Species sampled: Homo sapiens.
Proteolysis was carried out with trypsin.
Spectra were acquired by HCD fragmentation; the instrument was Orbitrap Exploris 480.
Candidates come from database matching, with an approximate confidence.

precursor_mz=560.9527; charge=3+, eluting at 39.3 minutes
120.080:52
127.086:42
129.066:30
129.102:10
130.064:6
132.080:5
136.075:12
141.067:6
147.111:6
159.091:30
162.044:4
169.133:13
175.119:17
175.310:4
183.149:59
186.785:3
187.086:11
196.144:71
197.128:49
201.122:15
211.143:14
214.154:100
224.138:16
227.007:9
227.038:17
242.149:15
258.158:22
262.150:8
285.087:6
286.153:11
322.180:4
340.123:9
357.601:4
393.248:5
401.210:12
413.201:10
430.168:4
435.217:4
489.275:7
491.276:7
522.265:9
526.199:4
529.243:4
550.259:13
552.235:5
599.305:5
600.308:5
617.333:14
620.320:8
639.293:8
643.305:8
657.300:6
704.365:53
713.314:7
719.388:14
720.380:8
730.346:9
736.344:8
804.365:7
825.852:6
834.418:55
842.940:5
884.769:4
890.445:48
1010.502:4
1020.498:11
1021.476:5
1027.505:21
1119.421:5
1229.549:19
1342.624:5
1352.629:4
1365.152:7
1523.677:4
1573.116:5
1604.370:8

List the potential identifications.
QIPISDHWSQNLSR
Conf.: firm

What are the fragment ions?
a2: 214.154
y6: 704.365
y7: 890.445
imm. W: 159.091
y8: 1027.505
y10: 1229.549
y1: 175.119
b2-H2O: 224.138
b2: 242.149
y5: 617.333
int PISDH: 550.259
int PISD: 413.201
int SDH: 340.123
y2: 262.150
y4: 489.275
y5-NH3: 600.308
b3-NH3: 322.180
int SDHW: 526.199

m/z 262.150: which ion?
The ion y2 gives the peak at m/z 262.150; it corresponds to the last 2 residues (SR), charge 1+.

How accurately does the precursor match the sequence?
The calculated m/z comes out at 560.9533, for an error of -1.0 ppm.